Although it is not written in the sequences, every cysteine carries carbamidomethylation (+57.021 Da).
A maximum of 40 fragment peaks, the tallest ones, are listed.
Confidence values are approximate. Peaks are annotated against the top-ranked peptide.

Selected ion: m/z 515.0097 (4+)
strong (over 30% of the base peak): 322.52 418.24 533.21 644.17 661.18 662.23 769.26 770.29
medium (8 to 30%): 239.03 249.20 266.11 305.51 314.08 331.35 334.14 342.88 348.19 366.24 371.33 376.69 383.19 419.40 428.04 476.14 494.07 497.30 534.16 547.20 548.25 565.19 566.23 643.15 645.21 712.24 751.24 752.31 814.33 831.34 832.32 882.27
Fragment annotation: 533.21 is y5; 661.18 is y6; 331.35 is y6 2+; 831.34 is y8; 366.24 is b3; 814.33 is y8-NH3; 239.03 is a2; 534.16 is y5 M+1; 662.23 is y6 M+1; 832.32 is y8 M+1
Likeliest peptide: EHVSEAADHLHVAQSAISR - strong
Mods: none | Formula: C86H137N29O30 | Mass error: +0.5 ppm | Share of listed intensity explained: 38% | Bond coverage: 4 of 18 | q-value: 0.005 | Measured neutral mass: 2056.010 Da | Order not shown by the fragments: E1-V3, S4-H11, V12-A13, S15-R19

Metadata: Species sampled: Bacillus subtilis subsp. subtilis NCIB 3610 = ATCC 6051 = DSM 10. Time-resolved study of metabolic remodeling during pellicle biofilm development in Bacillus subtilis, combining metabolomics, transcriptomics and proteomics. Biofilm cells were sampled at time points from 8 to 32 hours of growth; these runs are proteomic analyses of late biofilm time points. The sample: strain: NCIB 3610; material: pellicle biofilm cells; time: 32 h. The proteins had been digested by trypsin. Fragmentation was done with HCD. Fragment masses are of low resolution, good to about 0.5 m/z.